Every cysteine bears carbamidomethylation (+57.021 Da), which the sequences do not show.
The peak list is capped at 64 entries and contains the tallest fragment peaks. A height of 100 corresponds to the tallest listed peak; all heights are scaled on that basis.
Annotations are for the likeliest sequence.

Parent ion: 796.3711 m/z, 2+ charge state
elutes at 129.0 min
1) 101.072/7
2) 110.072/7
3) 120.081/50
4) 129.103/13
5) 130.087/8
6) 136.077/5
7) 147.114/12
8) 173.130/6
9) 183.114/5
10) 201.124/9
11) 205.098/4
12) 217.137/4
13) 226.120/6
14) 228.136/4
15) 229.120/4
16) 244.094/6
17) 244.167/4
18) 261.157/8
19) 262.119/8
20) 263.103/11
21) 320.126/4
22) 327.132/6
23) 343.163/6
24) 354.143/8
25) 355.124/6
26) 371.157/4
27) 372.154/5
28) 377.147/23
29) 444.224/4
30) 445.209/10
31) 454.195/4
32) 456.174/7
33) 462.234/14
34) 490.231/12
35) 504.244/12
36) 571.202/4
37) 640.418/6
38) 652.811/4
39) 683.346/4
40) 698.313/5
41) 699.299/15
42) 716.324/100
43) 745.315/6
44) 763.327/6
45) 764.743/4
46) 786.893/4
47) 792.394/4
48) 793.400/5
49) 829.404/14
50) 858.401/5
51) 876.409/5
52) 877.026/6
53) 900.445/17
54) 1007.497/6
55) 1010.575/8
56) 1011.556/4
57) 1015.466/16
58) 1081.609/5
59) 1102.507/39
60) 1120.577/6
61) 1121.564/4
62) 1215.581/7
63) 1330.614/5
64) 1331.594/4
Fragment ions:
* 147.114 = y1 +K
* 261.157 = y2 +N
* 504.244 = y4 +NE
* 716.324 = y6 +PD
* 829.404 = y7 +L
* 900.445 = y8 +A
* 1015.466 = y9 +D
* 1102.507 = y10 +S
* 1215.581 = y11 +L
* 1330.614 = y12 +D
* 262.119 = b3 +GGF
* 377.147 = b4 +D
* 490.231 = b5 +L
* 763.327 = b8 +SDA
* 876.409 = b9 +L
* 1331.594 = b13
* 129.103 = y1-H2O
* 130.087 = y1-NH3
* 698.313 = y6-H2O
* 699.299 = y6-NH3
* 745.315 = b8-H2O
* 858.401 = b9-H2O
* 462.234 = a5
* 173.130 = LS-CO internal
* 183.114 = LS-H2O internal
* 201.124 = LS internal
* 205.098 = GF internal
* 229.120 = DL internal
* 244.094 = NE internal
* 263.103 = FD internal
* 320.126 = GFD internal
* 327.132 = PDN internal
* 456.174 = PDNE internal
* 120.081 = imm. F
Rank 1: GGFDLSDALPDNENK
Confidence: confident
Other candidates: none found
Mods: none | Precursor mass error: +7.2 ppm | Organism: Homo sapiens | Precursor neutral mass: 1590.728 Da | Order not shown by the fragments: G1-F3, P10-D11, N12-E13

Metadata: Source organism: Homo sapiens. Sample conditions: method: Q Exactive, LC-MS/MS. Which fragmentation method? HCD.